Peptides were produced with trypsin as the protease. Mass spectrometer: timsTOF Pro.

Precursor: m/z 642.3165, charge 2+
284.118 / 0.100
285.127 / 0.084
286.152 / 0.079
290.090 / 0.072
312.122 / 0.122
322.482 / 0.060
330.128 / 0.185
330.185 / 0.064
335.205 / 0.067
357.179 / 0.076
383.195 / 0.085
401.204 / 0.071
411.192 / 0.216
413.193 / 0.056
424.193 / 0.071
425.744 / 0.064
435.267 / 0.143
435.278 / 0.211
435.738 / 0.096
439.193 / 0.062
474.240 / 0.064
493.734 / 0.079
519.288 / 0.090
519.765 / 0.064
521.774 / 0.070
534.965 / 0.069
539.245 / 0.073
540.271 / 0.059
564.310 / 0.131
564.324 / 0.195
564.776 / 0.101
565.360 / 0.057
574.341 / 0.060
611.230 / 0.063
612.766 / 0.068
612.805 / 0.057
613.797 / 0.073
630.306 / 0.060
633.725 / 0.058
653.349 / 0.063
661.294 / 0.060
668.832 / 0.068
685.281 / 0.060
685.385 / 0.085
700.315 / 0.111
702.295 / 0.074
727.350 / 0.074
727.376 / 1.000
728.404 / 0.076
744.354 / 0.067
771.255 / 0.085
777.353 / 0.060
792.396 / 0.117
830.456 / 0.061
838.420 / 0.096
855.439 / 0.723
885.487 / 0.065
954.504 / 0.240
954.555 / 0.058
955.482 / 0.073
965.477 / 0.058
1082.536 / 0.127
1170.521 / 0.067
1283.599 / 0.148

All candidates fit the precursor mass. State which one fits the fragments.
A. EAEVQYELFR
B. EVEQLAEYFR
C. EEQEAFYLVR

A, which is EAEVQYELFR. The b and y ions that match come to 6 for A, 0 for B and 0 for C.

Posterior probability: 0.99
Peak identities: 312.122: b(3)-H2O+, 330.128: b(3)+, 411.192: b(4)-H2O+, 435.267: y(3)+, 539.245: b(5)-H2O+, 564.310: y(4)+, 727.376: y(5)+, 838.420: y(6)-NH3+, 855.439: y(6)+, 954.504: y(7)+